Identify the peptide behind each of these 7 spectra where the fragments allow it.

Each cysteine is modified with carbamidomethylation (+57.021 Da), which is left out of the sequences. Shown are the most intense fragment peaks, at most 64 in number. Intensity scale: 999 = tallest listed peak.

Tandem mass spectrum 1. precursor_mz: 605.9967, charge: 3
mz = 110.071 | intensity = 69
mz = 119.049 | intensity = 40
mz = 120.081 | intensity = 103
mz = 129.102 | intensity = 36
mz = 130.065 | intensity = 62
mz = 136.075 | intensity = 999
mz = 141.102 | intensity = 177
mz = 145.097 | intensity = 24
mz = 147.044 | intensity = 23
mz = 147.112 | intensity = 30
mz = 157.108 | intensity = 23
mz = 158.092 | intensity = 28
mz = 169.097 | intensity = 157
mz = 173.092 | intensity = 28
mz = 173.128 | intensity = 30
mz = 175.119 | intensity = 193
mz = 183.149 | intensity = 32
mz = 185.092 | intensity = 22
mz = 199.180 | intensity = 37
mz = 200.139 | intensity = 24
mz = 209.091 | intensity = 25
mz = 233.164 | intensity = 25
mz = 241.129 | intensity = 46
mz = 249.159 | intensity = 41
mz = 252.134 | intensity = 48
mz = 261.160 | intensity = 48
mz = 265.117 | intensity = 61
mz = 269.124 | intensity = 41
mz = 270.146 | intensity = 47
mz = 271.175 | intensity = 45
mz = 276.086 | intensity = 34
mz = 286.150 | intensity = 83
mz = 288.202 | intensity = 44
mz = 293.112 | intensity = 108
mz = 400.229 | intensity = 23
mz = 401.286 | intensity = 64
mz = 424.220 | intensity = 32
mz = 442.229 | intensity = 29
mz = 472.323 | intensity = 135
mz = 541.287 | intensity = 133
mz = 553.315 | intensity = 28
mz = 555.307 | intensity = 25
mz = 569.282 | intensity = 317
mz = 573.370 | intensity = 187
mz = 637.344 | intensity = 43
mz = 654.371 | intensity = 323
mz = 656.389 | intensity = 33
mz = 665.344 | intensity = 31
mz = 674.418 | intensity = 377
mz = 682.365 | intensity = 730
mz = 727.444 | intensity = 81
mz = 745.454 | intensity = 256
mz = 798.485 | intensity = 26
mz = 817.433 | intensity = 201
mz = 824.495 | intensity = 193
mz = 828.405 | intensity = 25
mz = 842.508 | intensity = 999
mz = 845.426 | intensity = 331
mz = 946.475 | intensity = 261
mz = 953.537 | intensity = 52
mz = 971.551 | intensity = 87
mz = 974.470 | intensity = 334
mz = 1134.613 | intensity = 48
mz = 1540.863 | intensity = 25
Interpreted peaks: 175.119 y1+ +R; 288.202 y2+ +L; 401.286 y3+ +L; 472.323 y4+ +A; 573.370 y5+ +T; 674.418 y6+ +T; 745.454 y7+ +A; 842.508 y8+ +P; 971.551 y9+ +E; 1134.613 y10+ +Y; 286.150 b2+ +RE; 569.282 b4+ +PW; 682.365 b5+ +L; 845.426 b6+ +Y; 974.470 b7+ +E; 157.108 y1-H2O+; 158.092 y1-NH3+; 271.175 y2-NH3+; 727.444 y7-H2O+; 824.495 y8-H2O+; 953.537 y9-H2O+; 269.124 b2-NH3+; 665.344 b5-NH3+; 828.405 b6-NH3+; 541.287 a4+; 654.371 a5+; 817.433 a6+; 946.475 a7+; 141.102 int(PA-CO); 145.097 int(AT-CO); 169.097 int(PA); 173.092 int(AT); 252.134 int(PAT-H2O); 265.117 int(YE-CO); 270.146 int(PAT); 293.112 int(YE); 442.229 int(PATTA); 136.075 imm Y
Best match: REPWLYEPATTALLR, probability 99%
PTMs: none; Monoisotopic mass: 1814.9679 Da; Precursor mass error: +0.2 ppm

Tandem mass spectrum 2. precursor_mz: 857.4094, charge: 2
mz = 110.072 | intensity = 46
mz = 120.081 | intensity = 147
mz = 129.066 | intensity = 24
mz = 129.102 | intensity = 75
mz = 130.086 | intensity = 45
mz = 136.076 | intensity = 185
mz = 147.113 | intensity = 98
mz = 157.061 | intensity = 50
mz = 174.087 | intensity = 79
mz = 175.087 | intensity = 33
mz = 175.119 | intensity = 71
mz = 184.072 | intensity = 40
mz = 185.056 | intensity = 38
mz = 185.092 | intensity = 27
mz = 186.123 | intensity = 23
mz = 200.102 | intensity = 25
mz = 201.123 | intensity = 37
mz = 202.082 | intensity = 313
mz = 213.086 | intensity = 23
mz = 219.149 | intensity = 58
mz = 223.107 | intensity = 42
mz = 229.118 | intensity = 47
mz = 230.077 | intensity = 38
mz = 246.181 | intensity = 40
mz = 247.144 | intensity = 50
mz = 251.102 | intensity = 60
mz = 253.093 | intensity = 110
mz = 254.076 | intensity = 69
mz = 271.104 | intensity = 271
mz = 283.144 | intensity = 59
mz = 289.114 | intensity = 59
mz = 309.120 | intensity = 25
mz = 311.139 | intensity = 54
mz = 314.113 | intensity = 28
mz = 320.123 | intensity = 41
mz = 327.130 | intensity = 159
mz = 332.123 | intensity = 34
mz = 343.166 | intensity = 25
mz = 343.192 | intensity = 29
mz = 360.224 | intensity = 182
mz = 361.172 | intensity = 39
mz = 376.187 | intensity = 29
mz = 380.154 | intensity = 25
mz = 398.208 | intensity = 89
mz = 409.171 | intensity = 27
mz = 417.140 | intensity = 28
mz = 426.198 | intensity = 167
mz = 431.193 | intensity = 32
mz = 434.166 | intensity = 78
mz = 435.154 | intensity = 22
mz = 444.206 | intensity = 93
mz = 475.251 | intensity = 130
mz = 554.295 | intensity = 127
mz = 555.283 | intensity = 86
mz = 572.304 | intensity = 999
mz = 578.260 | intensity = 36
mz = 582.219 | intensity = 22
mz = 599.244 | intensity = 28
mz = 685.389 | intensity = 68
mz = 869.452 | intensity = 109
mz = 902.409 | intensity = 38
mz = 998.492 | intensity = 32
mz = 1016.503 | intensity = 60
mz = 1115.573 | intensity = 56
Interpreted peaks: no assignments
Best match: unassigned

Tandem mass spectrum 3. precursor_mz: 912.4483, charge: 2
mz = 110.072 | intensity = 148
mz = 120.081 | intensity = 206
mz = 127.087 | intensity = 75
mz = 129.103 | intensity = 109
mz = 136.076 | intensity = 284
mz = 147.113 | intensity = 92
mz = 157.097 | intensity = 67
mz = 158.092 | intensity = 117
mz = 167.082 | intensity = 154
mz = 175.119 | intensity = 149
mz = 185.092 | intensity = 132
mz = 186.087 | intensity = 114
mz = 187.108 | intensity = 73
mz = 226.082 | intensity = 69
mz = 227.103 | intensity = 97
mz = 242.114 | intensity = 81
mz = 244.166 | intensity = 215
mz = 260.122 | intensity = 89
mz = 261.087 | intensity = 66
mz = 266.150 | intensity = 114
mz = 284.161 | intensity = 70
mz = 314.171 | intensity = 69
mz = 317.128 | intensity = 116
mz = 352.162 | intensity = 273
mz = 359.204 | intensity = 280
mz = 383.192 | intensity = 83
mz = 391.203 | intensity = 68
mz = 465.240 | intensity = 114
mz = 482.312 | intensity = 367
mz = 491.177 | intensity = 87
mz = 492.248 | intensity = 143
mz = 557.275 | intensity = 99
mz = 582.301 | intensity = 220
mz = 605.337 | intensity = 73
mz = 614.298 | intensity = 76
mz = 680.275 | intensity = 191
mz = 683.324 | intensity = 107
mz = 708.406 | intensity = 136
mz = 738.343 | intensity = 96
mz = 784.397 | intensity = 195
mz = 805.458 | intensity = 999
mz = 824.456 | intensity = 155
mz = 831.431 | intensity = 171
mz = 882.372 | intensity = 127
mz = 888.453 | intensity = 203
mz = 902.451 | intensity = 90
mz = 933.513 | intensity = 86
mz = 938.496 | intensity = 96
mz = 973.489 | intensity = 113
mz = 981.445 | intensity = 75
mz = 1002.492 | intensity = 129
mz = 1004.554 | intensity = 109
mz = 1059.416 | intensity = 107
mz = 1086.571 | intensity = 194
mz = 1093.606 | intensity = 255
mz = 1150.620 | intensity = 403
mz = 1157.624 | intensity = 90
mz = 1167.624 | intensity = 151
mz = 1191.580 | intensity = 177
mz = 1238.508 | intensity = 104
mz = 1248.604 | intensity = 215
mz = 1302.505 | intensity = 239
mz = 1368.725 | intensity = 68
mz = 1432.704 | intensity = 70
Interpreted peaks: no assignments
Best match: not identified

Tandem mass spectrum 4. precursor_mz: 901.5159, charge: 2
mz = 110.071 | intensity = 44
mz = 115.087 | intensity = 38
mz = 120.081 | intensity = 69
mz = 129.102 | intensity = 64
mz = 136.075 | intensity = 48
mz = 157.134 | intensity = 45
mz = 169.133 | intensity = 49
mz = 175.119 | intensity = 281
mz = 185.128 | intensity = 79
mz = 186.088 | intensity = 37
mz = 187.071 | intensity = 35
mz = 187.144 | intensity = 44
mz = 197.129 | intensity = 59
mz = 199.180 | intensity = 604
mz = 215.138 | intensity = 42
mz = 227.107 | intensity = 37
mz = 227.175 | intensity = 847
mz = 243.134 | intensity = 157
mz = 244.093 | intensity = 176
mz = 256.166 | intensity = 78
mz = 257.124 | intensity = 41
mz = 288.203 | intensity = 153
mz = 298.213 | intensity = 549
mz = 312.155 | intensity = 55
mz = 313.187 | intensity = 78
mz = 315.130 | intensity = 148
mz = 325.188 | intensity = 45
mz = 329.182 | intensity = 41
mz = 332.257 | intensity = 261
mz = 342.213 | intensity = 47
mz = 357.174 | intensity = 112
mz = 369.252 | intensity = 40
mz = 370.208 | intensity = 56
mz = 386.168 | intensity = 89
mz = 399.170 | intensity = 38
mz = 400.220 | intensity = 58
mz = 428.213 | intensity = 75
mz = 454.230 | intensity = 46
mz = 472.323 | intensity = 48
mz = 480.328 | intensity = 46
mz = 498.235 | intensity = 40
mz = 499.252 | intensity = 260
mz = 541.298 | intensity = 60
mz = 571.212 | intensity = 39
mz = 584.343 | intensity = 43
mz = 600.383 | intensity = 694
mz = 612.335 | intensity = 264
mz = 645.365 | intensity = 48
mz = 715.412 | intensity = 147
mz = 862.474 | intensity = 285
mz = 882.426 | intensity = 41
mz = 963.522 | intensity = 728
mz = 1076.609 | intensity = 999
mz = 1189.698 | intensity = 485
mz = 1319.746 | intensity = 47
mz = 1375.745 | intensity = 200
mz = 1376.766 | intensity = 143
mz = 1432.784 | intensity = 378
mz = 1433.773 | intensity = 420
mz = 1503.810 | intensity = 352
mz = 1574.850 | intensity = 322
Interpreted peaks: no assignments
Best match: no peptide assigned

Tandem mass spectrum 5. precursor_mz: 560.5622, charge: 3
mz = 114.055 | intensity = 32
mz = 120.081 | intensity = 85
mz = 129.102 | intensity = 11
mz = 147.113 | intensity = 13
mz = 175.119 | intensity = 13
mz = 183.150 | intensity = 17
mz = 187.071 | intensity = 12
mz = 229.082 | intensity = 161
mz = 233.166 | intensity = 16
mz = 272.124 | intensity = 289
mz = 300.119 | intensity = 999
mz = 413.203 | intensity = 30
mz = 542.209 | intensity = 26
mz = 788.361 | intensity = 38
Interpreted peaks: no assignments
Best match: unassigned

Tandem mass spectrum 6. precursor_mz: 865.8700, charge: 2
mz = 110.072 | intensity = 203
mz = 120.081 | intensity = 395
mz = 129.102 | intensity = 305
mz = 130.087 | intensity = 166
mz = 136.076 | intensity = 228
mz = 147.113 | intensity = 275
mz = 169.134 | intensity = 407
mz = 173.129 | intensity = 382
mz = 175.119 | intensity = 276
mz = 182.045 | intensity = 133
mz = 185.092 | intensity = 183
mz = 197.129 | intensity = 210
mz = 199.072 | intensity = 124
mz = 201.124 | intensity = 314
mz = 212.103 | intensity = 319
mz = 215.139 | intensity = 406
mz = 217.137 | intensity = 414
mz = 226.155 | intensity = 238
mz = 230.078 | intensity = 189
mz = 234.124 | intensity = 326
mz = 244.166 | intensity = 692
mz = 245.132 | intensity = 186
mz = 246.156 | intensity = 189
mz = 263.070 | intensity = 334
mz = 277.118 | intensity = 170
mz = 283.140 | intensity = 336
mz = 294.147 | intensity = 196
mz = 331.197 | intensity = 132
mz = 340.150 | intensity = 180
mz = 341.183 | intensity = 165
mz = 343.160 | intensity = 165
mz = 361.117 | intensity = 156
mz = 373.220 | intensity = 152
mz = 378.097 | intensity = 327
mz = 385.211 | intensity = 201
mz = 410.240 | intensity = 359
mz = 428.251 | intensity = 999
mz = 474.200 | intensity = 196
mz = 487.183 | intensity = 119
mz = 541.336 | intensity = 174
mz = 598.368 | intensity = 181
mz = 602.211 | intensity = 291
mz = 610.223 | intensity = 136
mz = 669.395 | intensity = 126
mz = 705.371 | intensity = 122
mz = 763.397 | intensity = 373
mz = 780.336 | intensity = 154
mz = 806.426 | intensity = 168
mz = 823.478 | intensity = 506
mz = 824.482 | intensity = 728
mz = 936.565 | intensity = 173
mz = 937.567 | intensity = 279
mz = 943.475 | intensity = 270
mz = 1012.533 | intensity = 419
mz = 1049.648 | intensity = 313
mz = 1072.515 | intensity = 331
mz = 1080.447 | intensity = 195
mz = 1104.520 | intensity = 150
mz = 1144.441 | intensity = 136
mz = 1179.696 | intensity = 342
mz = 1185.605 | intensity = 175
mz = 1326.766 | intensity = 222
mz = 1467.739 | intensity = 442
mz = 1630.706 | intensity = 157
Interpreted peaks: 147.113 y1+ +K; 294.147 y2+ +M(ox); 1144.441 y9+; 245.132 b2+ +LM; 474.200 b4+ +ND; 129.102 y1-H2O+; 130.087 y1-NH3+; 277.118 y2-NH3+; 1080.447 y9-CH4SO+; 217.137 a2+; 120.081 imm F
Best match: LMNDIFEDENTDM(ox)K, probability 60%

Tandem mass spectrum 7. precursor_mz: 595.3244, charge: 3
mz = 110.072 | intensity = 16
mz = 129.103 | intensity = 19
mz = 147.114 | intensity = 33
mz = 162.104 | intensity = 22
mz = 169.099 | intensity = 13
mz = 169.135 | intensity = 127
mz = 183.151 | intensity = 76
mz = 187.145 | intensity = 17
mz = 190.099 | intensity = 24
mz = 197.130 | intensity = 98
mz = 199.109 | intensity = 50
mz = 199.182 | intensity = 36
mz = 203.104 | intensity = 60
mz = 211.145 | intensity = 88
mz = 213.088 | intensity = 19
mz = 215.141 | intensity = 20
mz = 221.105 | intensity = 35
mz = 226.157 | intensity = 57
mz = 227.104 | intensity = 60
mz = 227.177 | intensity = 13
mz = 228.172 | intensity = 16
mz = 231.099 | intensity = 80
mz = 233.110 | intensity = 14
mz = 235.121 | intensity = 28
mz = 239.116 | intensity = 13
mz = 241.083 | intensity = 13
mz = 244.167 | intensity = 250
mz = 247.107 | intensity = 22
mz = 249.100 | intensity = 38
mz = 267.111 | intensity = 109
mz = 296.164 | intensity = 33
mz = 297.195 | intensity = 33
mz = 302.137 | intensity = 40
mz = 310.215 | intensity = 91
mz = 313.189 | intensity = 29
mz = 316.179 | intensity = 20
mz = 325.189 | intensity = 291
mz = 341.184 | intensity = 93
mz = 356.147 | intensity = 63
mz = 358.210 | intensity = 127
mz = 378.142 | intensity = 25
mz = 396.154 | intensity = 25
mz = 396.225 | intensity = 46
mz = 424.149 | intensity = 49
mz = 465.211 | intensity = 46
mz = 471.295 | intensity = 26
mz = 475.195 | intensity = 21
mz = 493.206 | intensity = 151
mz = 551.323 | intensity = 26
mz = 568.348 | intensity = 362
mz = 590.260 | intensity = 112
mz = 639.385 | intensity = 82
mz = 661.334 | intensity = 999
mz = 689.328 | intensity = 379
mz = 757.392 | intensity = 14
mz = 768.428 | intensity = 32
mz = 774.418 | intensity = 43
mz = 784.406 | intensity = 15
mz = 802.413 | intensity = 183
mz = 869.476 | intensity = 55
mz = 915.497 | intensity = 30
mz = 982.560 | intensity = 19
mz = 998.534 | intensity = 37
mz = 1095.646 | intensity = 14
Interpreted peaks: no assignments
Best match: unassigned

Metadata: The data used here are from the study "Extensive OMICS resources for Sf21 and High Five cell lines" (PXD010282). Species in the dataset: Spodoptera frugiperda and Trichoplusia ni. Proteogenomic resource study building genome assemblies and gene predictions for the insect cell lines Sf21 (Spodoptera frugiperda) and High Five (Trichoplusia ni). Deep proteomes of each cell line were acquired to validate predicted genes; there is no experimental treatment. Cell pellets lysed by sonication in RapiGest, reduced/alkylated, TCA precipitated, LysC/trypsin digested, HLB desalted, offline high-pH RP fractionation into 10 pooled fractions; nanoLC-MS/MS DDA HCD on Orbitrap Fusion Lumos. Digested with trypsin. Fragment m/z values are singly charged equivalents where a charge could be assigned, and as recorded otherwise.